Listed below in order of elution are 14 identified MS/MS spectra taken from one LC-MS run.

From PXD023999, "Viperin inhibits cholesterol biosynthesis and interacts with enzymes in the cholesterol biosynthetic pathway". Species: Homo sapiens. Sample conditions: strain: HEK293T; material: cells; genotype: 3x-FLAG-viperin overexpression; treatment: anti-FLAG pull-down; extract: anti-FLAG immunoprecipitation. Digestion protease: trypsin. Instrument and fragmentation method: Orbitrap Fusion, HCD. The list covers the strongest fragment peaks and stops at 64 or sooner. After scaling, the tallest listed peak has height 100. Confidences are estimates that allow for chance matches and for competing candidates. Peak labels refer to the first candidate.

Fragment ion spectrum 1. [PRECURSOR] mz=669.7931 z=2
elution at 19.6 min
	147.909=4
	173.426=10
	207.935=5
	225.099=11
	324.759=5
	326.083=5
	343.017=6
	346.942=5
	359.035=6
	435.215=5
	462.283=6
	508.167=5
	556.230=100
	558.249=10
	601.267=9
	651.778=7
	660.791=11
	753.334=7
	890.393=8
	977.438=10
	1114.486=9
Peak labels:
660.79  prec-H2O++
225.10  b2+
977.44  y11+
601.27  y13++
1114.49  y12+
890.39  y10+
753.33  y9+
435.22  y5+
Possible peptides:
1) HSHSHSGSSSGGSK, probability 0.90
Chemical formula: C51H79N21O22; Monoisotopic mass: 1337.5709 Da; Mass error: +0.6 ppm; Protein match: Cyclin-T2 (CCNT2, O60583)

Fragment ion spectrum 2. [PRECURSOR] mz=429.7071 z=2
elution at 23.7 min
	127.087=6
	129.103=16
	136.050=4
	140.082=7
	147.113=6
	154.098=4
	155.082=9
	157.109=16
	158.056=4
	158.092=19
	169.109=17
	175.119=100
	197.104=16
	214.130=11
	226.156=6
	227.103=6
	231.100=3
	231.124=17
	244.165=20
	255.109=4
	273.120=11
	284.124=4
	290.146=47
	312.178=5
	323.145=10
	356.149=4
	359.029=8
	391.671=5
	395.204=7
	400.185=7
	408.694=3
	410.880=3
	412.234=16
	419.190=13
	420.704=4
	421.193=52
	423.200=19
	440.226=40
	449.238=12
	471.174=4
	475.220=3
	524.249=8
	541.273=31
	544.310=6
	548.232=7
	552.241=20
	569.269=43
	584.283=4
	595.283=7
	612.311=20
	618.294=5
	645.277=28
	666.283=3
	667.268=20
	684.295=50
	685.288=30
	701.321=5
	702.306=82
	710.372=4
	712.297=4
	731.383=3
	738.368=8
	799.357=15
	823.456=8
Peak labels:
175.12  y1+
702.31  y6+
421.19  prec-NH3++
684.30  b6+
290.15  y2+
569.27  b5+
440.23  b4+
541.27  a5+
552.24  b5-NH3+
667.27  b6-NH3+
158.09  y1-NH3+
423.20  b4-NH3+
157.11  y1-H2O+
197.10  b2-NH3+
412.23  a4+
419.19  y3+
273.12  y2-NH3+
214.13  b2+
323.15  y5++
155.08  internal GP
548.23  y4+
227.10  internal PE
127.09  internal GP-CO
284.12  internal GPE
471.17  internal PEED
356.15  internal PEE
420.70  prec-H2O++
666.28  b6-H2O+
Possible peptides:
1) RGPEEDR, probability 0.99
Chemical formula: C33H55N13O14; Monoisotopic mass: 857.3991 Da; Mass error: +0.6 ppm; Protein match: Eukaryotic translation initiation factor 3 subunit A (EIF3A, Q14152)

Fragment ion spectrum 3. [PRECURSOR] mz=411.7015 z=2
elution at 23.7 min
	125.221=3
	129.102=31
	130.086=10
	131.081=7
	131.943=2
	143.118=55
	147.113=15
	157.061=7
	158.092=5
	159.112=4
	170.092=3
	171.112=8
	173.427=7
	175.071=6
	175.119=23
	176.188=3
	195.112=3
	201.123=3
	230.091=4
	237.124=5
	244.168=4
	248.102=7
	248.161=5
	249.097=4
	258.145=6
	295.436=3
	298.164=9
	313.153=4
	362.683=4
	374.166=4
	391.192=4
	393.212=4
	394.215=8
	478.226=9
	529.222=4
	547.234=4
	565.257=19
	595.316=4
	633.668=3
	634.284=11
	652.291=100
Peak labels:
652.29  y6+
143.12  a2+
175.12  y1+
565.26  y5+
634.28  y6-H2O+
478.23  y4+
171.11  b2+
157.06  internal SS-H2O
175.07  internal SS
258.15  b3+
158.09  y1-NH3+
391.19  y3+
374.17  y3-NH3+
Possible peptides:
1) AVSSSSER, probability 0.99
Chemical formula: C31H55N11O15; Monoisotopic mass: 821.3879 Da; Mass error: +0.7 ppm; Protein match: Phosphatidylinositol-3-phosphate phosphatase MTMR1 (MTMR1, Q13613)

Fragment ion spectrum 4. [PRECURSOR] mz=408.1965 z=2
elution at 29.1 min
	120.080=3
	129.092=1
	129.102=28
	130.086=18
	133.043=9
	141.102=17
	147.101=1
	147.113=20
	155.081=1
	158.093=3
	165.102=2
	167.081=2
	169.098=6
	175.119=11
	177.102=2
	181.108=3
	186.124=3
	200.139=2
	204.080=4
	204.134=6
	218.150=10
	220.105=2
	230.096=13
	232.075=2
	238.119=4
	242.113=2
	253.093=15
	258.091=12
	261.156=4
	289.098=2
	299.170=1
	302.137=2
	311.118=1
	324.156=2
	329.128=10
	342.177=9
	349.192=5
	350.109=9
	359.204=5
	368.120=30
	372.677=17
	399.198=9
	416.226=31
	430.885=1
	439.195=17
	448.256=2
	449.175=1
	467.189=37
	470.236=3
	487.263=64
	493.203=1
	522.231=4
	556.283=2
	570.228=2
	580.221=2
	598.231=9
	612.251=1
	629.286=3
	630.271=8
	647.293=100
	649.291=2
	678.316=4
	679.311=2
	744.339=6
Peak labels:
647.29  y6+
487.26  y5+
416.23  y4+
372.68  y7++
141.10  a2+
230.10  internal PC[Carbamidomethyl]-CO
258.09  internal PC[Carbamidomethyl]
175.12  y1+
329.13  b3+
399.20  y4-NH3+
342.18  y3-NH3+
133.04  immonium C(cam)
630.27  y6-NH3+
169.10  b2+
359.20  y3+
204.08  internal C[Carbamidomethyl]A-CO
629.29  y6-H2O+
158.09  y1-NH3+
470.24  y5-NH3+
242.11  internal GPS
289.10  internal C[Carbamidomethyl]AG
232.08  internal C[Carbamidomethyl]A
311.12  b3-H2O+
155.08  internal GP
Possible peptides:
1) APC[Carbamidomethyl]AGPSR, probability 0.99
Chemical formula: C32H54N12O11S; Monoisotopic mass: 814.3756 Da; Mass error: +3.5 ppm; Protein match: Multiple myeloma tumor-associated protein 2 (MMTAG2, Q9BU76)
Probably mixed in: HDDVMAK [z=2] - y1+ 147.11, y2+ 218.15, b2+ 253.09, y3+ 349.19, b3+ 368.12, y4+ 448.26, b4+ 467.19, b5+ 598.23, y6+ 678.32

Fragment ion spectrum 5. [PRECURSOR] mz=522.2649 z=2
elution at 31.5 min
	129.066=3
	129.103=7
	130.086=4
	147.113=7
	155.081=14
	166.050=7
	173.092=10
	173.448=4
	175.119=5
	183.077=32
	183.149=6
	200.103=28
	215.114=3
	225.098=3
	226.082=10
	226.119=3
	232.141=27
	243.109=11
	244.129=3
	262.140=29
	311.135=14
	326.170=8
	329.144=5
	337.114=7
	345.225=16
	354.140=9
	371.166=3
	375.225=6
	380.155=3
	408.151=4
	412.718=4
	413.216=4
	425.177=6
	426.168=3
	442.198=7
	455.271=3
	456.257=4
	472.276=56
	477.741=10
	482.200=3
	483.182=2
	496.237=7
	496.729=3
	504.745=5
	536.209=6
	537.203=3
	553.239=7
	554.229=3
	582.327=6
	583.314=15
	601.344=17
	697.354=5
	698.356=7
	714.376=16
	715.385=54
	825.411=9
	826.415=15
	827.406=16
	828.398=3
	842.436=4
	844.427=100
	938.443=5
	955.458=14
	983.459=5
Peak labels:
844.43  y7+
715.39  y6+
183.08  b2-NH3+
200.10  b2+
232.14  y2+
601.34  y5+
827.41  y7-NH3+
345.23  y3+
826.42  y7-H2O+
955.46  y8-NH3+
311.14  b3-H2O+
243.11  internal NQ
477.74  y8-H2O++
698.36  y6-NH3+
553.24  b5-H2O+
425.18  b4-H2O+
175.12  y1+
329.14  b3+
456.26  y4-NH3+
371.17  internal NQQ
455.27  y4-H2O+
215.11  y2-NH3+
Possible peptides:
1) AQENQQIGR, probability 0.99
Chemical formula: C41H70N16O16; Monoisotopic mass: 1042.5156 Da; Mass error: -0.3 ppm; Protein match: Triacylglycerol hydrolase DDHD2 (DDHD2, O94830)
Probably mixed in: EAQNQPIDK [z=2] - y1+ 147.11, y2+ 262.14, y3+ 375.23, y4+ 472.28, y6+ 714.38, y7+ 842.44

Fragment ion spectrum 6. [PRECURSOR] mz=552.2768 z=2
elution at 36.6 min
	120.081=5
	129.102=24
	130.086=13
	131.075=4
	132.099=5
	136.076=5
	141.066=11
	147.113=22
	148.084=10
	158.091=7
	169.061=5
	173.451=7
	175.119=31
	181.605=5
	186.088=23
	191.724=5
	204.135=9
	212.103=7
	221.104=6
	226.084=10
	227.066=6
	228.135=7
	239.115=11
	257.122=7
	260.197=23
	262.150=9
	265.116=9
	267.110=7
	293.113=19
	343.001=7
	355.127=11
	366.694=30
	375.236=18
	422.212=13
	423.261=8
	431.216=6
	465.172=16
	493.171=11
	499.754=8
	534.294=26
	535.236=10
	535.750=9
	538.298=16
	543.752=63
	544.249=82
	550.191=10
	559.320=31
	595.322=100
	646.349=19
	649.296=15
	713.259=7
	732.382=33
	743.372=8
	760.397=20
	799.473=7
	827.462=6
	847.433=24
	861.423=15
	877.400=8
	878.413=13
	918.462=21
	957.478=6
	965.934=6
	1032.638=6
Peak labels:
559.32  y5+
175.12  y1+
847.43  y8+
186.09  b2+
918.46  y9+
760.40  y7+
646.35  y6+
375.24  y3+
239.12  b3-H2O+
743.37  y7-NH3+
257.12  b3+
158.09  a2+
169.06  b2-NH3+
Possible peptides:
1) ANASNSPSSLR, probability 0.99
Chemical formula: C43H74N16O18; Monoisotopic mass: 1102.5367 Da; Mass error: +2.1 ppm; Protein match: BEN domain-containing protein 3 (BEND3, Q5T5X7)

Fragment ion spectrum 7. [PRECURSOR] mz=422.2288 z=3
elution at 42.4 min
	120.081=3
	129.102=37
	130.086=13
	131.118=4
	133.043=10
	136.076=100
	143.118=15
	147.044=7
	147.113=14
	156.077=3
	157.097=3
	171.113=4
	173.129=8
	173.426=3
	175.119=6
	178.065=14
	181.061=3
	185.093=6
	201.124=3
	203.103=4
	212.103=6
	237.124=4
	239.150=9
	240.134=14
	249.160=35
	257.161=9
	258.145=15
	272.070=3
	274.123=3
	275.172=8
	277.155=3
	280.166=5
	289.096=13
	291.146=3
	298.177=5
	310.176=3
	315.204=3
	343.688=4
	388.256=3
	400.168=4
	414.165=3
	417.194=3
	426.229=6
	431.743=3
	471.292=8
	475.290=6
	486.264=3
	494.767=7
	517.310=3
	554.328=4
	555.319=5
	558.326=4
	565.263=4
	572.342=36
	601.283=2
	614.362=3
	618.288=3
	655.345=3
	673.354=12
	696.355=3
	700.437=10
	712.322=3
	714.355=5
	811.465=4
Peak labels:
136.08  immonium Y
129.10  y1-H2O+
572.34  y5+
249.16  a2+
258.15  y2-NH3+
147.11  y1+
289.10  internal C[Carbamidomethyl]Q
130.09  y1-NH3+
700.44  y6+
133.04  immonium C(cam)
257.16  y2-H2O+
275.17  y2+
173.13  internal SI-CO
494.77  y8++
185.09  internal PS
475.29  y4+
280.17  internal PSI-H2O
555.32  y5-NH3+
298.18  internal PSI
554.33  y5-H2O+
811.47  y7-NH3+
201.12  internal SI
274.12  internal IC[Carbamidomethyl]
388.26  y3+
277.16  b2+
417.19  internal C[Carbamidomethyl]QK
157.10  internal PS-CO
Possible peptides:
1) YIC[Carbamidomethyl]QKPSIQK, probability 0.99
Chemical formula: C56H93N15O16S; Monoisotopic mass: 1263.6645 Da; Mass error: +0.0 ppm; Protein match: E3 ubiquitin-protein ligase HUWE1 (HUWE1, Q7Z6Z7)

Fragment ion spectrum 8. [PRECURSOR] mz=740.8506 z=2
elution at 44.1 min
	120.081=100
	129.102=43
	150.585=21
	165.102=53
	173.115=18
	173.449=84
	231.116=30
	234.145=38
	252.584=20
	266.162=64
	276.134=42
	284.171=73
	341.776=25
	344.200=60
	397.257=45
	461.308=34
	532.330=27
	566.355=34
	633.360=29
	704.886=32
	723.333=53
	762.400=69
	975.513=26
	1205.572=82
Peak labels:
120.08  immonium F
1205.57  y11+
762.40  y7+
129.10  y1-H2O+
276.13  b2+
234.15  y2+
461.31  y4+
633.36  y6+
975.51  y9+
Possible peptides:
1) FQDDNVEGDKVSK, probability 0.99
Chemical formula: C62H97N17O25; Monoisotopic mass: 1479.6842 Da; Mass error: +1.7 ppm; Protein match: Nuclear pore complex protein Nup205 (NUP205, Q92621)

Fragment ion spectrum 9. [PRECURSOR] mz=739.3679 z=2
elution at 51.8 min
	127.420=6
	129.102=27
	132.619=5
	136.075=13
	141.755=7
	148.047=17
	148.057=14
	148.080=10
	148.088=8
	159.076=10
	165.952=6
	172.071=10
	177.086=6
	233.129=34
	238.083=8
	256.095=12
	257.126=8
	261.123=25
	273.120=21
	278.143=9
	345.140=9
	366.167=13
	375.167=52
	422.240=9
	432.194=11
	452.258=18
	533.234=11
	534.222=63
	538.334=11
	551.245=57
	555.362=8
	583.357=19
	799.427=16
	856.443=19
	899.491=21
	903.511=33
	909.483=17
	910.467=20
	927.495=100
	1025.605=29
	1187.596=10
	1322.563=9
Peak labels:
927.50  b9+
534.22  y5-NH3+
551.25  y5+
375.17  internal PYN
233.13  internal PY-CO
261.12  internal PY
273.12  y3-H2O+
899.49  a9+
910.47  b9-NH3+
856.44  b8+
583.36  b5+
909.48  b9-H2O+
799.43  b7+
136.08  immonium Y
533.23  y5-H2O+
159.08  y2-H2O+
1187.60  b11+
172.07  internal NG
345.14  internal SEGA
555.36  a5+
177.09  y2+
Possible peptides:
1) KVQQVSEGAPYNGT, probability 0.90
Chemical formula: C63H100N18O23; Monoisotopic mass: 1476.7209 Da; Mass error: +0.3 ppm; Protein match: TELO2-interacting protein 2 (TTI2, Q6NXR4)

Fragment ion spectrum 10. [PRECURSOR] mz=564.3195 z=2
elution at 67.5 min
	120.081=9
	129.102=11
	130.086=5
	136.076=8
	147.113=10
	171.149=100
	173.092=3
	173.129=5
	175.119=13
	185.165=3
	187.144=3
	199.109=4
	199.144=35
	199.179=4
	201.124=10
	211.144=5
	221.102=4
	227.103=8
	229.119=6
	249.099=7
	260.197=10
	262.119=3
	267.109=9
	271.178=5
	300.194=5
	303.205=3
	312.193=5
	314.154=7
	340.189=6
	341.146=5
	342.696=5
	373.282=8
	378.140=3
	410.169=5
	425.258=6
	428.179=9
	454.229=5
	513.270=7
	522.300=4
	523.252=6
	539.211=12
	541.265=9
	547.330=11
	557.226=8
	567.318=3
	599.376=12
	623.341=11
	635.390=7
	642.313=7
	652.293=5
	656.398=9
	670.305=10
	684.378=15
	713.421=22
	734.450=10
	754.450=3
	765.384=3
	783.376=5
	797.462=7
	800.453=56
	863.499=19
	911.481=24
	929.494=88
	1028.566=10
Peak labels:
171.15  a2+
929.49  y9+
800.45  y8+
199.14  b2+
911.48  y9-H2O+
713.42  y7+
599.38  y5+
129.10  y1-H2O+
147.11  y1+
201.12  internal VE-CO
1028.57  y10+
260.20  y2+
656.40  y6+
373.28  y3+
227.10  internal PE
229.12  internal VE
340.19  internal PEI
300.19  y5++
130.09  y1-NH3+
341.15  internal GGPE
454.23  b5-H2O+
199.11  internal PE-CO
Possible peptides:
1) VVESGGPEILK, probability 0.99
Chemical formula: C50H86N12O17; Monoisotopic mass: 1126.6234 Da; Mass error: +0.9 ppm; Protein match: HEAT repeat-containing protein 1 (HEATR1, Q9H583)

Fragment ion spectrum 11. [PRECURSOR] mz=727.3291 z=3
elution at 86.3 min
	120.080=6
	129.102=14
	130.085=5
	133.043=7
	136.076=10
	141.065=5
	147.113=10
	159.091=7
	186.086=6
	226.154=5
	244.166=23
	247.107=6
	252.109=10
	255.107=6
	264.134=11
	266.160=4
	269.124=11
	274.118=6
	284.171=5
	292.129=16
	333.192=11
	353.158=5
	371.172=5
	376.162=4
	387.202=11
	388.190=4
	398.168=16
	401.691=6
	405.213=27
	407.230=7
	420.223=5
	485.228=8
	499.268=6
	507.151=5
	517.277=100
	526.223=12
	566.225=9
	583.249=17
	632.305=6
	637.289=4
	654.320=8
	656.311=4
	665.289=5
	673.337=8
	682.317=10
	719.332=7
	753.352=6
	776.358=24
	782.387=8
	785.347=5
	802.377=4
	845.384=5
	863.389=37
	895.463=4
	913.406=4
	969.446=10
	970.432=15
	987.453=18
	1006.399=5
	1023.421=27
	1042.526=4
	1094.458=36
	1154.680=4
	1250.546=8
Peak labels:
517.28  y4+
863.39  y8+
1094.46  y10+
405.21  b3+
1023.42  y9+
776.36  y7+
987.45  b9+
583.25  internal PGNEQG
398.17  internal PGNE
292.13  b2+
970.43  b9-NH3+
129.10  y1-H2O+
526.22  internal PGNEQ
333.19  y2+
264.13  a2+
387.20  b3-H2O+
269.12  internal PGN
969.45  b9-H2O+
136.08  immonium Y
147.11  y1+
673.34  b6+
1250.55  y12+
719.33  y6+
159.09  immonium W
133.04  immonium C(cam)
499.27  y4-H2O+
274.12  b2-H2O+
186.09  internal QG
632.31  y5+
420.22  y3+
353.16  internal PSW-H2O
785.35  b7-NH3+
371.17  internal PSW
130.09  y1-NH3+
845.38  y8-H2O+
1006.40  y9-NH3+
802.38  b7+
913.41  b8-NH3+
388.19  b3-NH3+
Possible peptides:
1) QYLPGNEQGVAC[Carbamidomethyl]SGSDPSWK, probability 0.99
Chemical formula: C93H138N26O33S; Monoisotopic mass: 2178.9640 Da; Mass error: +0.7 ppm; Protein match: Probable cytosolic iron-sulfur protein assembly protein CIAO1 (CIAO1, O76071)

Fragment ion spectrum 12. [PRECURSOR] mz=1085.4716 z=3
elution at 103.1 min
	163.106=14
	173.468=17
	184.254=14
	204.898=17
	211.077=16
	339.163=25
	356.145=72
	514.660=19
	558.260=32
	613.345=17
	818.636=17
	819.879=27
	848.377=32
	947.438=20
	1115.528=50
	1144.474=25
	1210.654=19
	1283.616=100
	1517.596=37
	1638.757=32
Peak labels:
1283.62  y12+
356.15  internal PEE
1115.53  y10+
1517.60  b12+
558.26  y10++
848.38  y7+
1638.76  y15+
819.88  y15++
1144.47  b9+
947.44  y8+
Possible peptides:
1) ELDEHELDYDEEVPEEPAPAVQEDEAEK, probability 0.90
Chemical formula: C138H204N32O59; Monoisotopic mass: 3253.3946 Da; Mass error: -0.5 ppm; Protein match: Zinc finger CCCH domain-containing protein 18 (ZC3H18, Q86VM9)

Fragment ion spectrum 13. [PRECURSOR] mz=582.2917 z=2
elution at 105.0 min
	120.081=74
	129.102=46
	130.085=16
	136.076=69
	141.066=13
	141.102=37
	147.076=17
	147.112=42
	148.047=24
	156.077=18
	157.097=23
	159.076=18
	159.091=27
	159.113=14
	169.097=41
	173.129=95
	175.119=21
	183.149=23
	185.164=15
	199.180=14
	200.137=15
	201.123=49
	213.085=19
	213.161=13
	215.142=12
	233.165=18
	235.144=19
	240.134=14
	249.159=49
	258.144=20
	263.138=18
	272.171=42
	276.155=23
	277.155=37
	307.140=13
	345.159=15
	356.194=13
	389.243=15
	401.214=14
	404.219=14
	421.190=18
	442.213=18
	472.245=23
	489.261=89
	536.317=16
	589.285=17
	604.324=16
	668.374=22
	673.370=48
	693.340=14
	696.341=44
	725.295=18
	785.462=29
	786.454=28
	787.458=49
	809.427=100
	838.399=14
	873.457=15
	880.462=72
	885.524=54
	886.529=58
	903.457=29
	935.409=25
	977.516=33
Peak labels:
809.43  y6+
489.26  y8++
120.08  immonium F
880.46  y7+
129.10  y1-H2O+
696.34  y5+
147.11  y1+
977.52  y8+
276.16  y2+
258.14  y2-H2O+
159.08  a2+
421.19  internal LC[Carbamidomethyl]F
442.21  internal PALC[Carbamidomethyl]
589.29  internal PALC[Carbamidomethyl]F
536.32  y4+
130.09  y1-NH3+
389.24  y3+
345.16  internal ALC[Carbamidomethyl]
Possible peptides:
1) ADPALC[Carbamidomethyl]FLEK, probability 0.99
Chemical formula: C52H82N12O16S; Monoisotopic mass: 1162.5692 Da; Mass error: -0.3 ppm

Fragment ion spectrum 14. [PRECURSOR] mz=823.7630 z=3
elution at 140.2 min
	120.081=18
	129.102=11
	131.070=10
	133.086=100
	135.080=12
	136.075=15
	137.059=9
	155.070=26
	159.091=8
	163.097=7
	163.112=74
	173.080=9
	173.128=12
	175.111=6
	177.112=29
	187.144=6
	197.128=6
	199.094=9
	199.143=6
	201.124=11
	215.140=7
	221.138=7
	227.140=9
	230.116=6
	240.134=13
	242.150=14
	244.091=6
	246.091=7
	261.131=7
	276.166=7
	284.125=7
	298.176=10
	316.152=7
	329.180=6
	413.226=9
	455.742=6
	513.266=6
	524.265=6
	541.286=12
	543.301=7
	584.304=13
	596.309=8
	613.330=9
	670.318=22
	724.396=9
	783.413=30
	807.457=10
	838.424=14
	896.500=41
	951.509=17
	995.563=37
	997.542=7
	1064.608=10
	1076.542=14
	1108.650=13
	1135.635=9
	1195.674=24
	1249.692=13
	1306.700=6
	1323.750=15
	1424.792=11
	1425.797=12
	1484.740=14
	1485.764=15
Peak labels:
896.50  y7+
995.56  y8+
783.41  y6+
1195.67  y10+
670.32  y5+
1323.75  y11+
1108.65  y9+
240.13  b3-H2O+
541.29  y4+
1425.80  y12+ isotope
1424.79  y12+
413.23  y3+
276.17  y2+
1306.70  y11-NH3+
329.18  internal SLQ
524.27  y4-NH3+
Possible peptides:
1) GSLQDSVMNLTQSIVLLEQHTR, probability 0.99
Chemical formula: C104H177N31O36S; Monoisotopic mass: 2468.2693 Da; Mass error: -0.9 ppm; Protein match: Intermembrane lipid transfer protein VPS13D (VPS13D, Q5THJ4)